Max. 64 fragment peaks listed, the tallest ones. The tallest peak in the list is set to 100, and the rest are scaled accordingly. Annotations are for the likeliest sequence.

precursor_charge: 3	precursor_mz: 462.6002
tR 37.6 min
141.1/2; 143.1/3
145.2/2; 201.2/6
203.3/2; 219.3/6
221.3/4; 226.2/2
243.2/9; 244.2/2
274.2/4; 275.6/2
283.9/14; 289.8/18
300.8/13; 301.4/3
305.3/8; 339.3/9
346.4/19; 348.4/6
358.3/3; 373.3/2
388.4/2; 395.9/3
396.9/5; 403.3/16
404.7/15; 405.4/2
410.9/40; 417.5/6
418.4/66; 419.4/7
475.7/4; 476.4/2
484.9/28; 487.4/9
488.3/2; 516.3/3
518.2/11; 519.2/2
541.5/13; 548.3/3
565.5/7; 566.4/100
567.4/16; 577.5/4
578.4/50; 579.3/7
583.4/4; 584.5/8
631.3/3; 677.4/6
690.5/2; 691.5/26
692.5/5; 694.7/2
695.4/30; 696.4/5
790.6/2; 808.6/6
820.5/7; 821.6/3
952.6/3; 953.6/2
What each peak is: {"226.2": "y1 2+", "566.4": "y2", "283.9": "y2 2+", "695.4": "y3", "808.6": "y4", "404.7": "y4 2+", "475.7": "y6 2+", "578.4": "b3", "289.8": "b3 2+", "691.5": "b4", "346.4": "b4 2+", "820.5": "b5", "410.9": "b5 2+", "677.4": "y3-H2O", "567.4": "y2 isotope", "579.3": "b3 isotope", "692.5": "b4 isotope", "696.4": "y3 isotope", "821.6": "b5 isotope"}
Shortlist:
- [+304.2054]-MAALEDK[+304.2054] | 99%
Mods: an iTRAQ 8-plex tag on the N-terminus and an iTRAQ 8-plex tag on K7
Monoisotopic mass: 1384.7846 Da
Error: -4.2 ppm
Intensity explained: 55%
Bonds covered: 5 of 6
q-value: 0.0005
Precursor neutral mass: 1384.779 Da
Residues the ladder does not order: none

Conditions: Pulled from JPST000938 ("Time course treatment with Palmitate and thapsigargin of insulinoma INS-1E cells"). The sample derives from Rattus rattus. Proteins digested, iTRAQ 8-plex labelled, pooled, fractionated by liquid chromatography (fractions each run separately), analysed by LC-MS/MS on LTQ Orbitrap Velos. Sample conditions: material: INS-1E insulinoma cells; strain: INS-1E. Proteolysis: trypsin. Instrument: LTQ Orbitrap Velos; fragmentation: CID. The fragment scans are low resolution (about ±0.5 m/z).